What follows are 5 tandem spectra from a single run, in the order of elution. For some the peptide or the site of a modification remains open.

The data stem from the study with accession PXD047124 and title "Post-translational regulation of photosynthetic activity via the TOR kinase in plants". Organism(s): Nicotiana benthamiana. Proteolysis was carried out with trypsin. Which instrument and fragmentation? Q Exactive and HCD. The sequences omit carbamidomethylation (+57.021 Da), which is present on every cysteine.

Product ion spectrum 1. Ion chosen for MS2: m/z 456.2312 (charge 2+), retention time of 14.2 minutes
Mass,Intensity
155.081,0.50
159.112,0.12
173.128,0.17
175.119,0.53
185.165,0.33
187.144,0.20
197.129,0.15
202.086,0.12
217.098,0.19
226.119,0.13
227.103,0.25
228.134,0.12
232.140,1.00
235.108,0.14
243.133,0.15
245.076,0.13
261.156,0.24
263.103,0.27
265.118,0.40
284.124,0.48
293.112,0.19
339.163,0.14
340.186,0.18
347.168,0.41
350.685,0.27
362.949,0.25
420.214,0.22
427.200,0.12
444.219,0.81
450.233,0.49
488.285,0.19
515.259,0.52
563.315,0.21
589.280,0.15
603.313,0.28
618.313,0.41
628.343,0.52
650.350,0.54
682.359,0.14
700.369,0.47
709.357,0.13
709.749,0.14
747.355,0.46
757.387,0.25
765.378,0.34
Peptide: GPELAPN[Deamidated]GR
Conf.: confident
Alternatives: none
Mods: deamidation on N7
Share of listed intensity explained: 46%
Peak labels:
175.119 y1+ +R
232.140 y2+ +G
347.168 y3+ +N[Deamidated]
444.219 y4+ +P
515.259 y5+ +A
628.343 y6+ +L
757.387 y7+ +E
155.081 b2+ +GP
284.124 b3+ +E
427.200 y4-NH3+
450.233 b5-H2O+
227.103 internal PE
243.133 internal EL
340.186 internal PEL

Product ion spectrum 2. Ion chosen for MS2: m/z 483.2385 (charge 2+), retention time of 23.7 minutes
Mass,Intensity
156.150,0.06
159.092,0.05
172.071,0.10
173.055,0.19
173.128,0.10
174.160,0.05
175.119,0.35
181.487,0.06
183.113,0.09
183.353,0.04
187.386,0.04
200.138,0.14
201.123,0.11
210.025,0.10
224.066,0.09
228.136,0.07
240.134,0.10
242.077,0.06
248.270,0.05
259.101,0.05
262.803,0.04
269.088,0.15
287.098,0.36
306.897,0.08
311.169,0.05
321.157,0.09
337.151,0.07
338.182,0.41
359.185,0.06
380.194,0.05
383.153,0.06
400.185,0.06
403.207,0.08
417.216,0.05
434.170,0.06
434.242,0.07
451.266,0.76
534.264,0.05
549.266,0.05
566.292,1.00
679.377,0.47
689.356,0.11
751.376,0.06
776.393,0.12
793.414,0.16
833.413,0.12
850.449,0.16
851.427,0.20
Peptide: N[Deamidated]GNLDLYR
Conf.: confident
Alternatives: none
Mods: deamidation on N1
Share of listed intensity explained: 69%
Peak labels:
175.119 y1+ +R
338.182 y2+ +Y
451.266 y3+ +L
566.292 y4+ +D
679.377 y5+ +L
793.414 y6+ +N
173.055 b2+ +N[Deamidated]G
287.098 b3+ +N
400.185 b4+ +L
321.157 y2-NH3+
434.242 y3-NH3+
549.266 y4-NH3+
776.393 y6-NH3+
833.413 y7-NH3+
269.088 b3-H2O+
383.153 b4-NH3+
259.101 a3+
172.071 internal GN
200.138 internal NL-CO
228.136 internal NL

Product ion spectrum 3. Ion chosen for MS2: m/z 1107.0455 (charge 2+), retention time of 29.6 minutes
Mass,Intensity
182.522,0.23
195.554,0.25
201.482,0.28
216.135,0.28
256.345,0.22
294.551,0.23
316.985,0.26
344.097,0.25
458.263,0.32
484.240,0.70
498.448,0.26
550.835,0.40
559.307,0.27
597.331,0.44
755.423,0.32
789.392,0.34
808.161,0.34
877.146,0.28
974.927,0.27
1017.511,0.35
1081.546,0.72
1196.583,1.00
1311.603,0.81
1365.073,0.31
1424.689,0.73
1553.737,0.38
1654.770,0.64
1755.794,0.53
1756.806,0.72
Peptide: SKELTTEIDN[Deamidated]NIEQISSYK
Conf.: fairly confident
Alternatives: SKELTTEIDNNIEQ[Deamidated]ISSYK, doubtful; SKELTTEIDNN[Deamidated]IEQISSYK, doubtful
These differ only in where the modification sits.
Mods: deamidation on N10
Share of listed intensity explained: 68%
From protein: Keratin, type I cytoskeletal 10 (KRT10, P13645)
Peak labels for the leading candidate:
484.240 y4+
597.331 y5+ +I
1081.546 y9+
1196.583 y10+ +N[Deamidated]
1311.603 y11+ +D
1424.689 y12+ +I
1553.737 y13+ +E
1654.770 y14+ +T
1755.794 y15+ +T
216.135 b2+ +SK
458.263 b4+ +EL
559.307 b5+ +T
789.392 b7+ +TE
1017.511 b9+ +ID
1756.806 y15+ isotope

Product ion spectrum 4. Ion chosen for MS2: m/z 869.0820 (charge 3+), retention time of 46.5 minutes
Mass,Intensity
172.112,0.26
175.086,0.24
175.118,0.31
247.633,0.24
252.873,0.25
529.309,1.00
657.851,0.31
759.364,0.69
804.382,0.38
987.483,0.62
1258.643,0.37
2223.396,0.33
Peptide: MSEGQAMQAGELIASLDLDDPSAVR selected as M+1
Conf.: tentative
Alternatives: none
Peak labels:
175.118 y1+ +R
529.309 y5+
759.364 y7+ +DD
987.483 y9+ +DL
1258.643 y12+ +ASL

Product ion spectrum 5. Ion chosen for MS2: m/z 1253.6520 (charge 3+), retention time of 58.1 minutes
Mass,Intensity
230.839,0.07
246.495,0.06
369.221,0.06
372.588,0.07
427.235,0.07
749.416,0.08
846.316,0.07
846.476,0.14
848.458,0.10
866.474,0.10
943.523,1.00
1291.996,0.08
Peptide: AAGAGVTAGPIPEDFFQN[Deamidated]TISSLQVAASLPPPGTFLSK selected as M+1
Conf.: doubtful
Alternatives: AAGAGVTAGPIPEDFFQNTISSLQVAASLPPPGTFLSK selected as M+2, doubtful; AAGAGVTAGPIPEDFFQNTISSLQ[Deamidated]VAASLPPPGTFLSK selected as M+1, doubtful; AAGAGVTAGPIPEDFFQ[Deamidated]NTISSLQVAASLPPPGTFLSK selected as M+1, doubtful
The 1 Da shift has two readings: isotope or deamidation.
Peak labels for the leading candidate:
749.416 y7+
846.476 y8+ +P
943.523 y9+ +P
427.235 b6+
866.474 b11+
848.458 b11-H2O+